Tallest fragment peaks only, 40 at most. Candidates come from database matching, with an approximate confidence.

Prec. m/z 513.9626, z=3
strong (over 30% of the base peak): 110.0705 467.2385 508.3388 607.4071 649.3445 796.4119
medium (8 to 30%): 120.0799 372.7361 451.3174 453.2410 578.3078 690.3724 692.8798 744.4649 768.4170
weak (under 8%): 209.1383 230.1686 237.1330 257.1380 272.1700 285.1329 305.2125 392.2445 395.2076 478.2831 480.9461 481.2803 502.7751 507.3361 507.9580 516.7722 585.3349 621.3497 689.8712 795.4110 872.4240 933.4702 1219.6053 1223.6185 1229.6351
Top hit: [+304.2071]-SGEAFHVGK[+304.2071]
Match probability: 99%
Mods: a TMTpro tag on the N-terminus and a TMTpro tag on K9 | Formula: C57[13C]14H112N14[15N]4O19 | Precursor error: -2.8 ppm | Intensity explained: 85% | Bonds covered: 7 of 8 | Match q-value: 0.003 | Neutral mass: 1538.866 Da | Termini: one end was not made by the enzyme | Order taken from the database: G2-E3
Assignments:
- 110.0705: imm. H
- 120.0799: imm. F
- 209.1383: internal HV-CO
- 237.1330: internal HV
- 257.1380: internal FH-CO
- 285.1329: internal FH
- 305.2125: tag ion
- 372.7361: y4²⁺
- 392.2445: b1
- 451.3174: y1
- 467.2385: b6²⁺
- 507.9580: precursor-H2O³⁺
- 508.3388: y2
- 516.7722: b7²⁺
- 578.3078: b3
- 607.4071: y3
- 621.3497: a4
- 649.3445: b4
- 744.4649: y4
- 768.4170: a5
- 796.4119: b5
- 933.4702: b6

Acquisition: Sample conditions: fraction: 6. The proteins underwent trypsin digestion. Fragmentation was carried out by HCD.